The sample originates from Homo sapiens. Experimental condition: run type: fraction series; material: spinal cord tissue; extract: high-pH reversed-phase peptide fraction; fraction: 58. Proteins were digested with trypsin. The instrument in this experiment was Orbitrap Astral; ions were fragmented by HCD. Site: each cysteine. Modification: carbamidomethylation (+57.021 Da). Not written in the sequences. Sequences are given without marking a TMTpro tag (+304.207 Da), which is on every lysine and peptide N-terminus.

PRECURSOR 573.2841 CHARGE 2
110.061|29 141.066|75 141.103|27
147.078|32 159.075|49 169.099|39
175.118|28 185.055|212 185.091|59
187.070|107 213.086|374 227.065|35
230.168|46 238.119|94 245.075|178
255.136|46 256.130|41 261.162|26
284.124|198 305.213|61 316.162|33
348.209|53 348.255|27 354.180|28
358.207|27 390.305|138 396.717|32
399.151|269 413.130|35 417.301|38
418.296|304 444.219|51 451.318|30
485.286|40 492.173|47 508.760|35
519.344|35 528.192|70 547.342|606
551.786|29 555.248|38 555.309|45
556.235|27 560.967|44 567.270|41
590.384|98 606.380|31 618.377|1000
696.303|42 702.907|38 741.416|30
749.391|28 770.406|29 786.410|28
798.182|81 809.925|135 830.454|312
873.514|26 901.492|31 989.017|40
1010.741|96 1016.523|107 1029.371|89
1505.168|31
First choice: no reliable match
Neutral mass: 1144.554 Da